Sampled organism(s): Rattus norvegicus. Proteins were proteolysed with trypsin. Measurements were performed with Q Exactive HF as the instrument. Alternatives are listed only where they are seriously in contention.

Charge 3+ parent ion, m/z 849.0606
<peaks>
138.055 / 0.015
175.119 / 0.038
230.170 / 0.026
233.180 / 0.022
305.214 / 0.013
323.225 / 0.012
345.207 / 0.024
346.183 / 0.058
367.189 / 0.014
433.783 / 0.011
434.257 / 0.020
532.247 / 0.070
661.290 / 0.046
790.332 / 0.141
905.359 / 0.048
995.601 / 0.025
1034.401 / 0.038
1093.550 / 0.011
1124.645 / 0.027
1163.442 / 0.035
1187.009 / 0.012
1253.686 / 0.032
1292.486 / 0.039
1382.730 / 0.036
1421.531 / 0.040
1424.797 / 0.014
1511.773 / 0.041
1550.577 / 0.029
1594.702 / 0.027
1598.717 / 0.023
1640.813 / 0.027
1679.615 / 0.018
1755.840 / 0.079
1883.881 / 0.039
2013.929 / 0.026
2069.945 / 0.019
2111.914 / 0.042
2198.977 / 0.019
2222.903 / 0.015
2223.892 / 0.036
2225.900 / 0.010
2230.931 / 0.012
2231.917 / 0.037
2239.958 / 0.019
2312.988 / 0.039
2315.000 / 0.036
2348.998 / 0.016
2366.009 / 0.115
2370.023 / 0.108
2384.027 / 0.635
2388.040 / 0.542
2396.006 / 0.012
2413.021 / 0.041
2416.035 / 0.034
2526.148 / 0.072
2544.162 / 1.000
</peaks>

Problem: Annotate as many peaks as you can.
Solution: 175.119 is y1, 346.183 is y3, 532.247 is y5, 661.290 is y6, 790.332 is y7, 905.359 is y8, 1034.401 is y9, 1163.442 is y10, 1292.486 is y11, 1421.531 is y12, 1550.577 is y13, 1679.615 is y14, 2111.914 is y15, 434.257 is b1, 433.783 is b2²⁺, 995.601 is b3, 1124.645 is b4, 1253.686 is b5, 1382.730 is b6, 1511.773 is b7, 1640.813 is b8, 1755.840 is b9, 2013.929 is b11, 305.214 is whole tag

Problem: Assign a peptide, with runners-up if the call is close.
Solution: [TMTpro]-EK[TMTpro]EEEEEEDEEGEGNR
Estimated confidence: very high, 99%

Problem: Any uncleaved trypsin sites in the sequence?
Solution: The enzyme failed to cut after K2, giving a count of 1.

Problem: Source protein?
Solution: Periodic tryptophan protein 2 homolog (Pwp2, D3ZV54), residues 240 to 255; the same sequence is also encoded elsewhere (other genes: 1).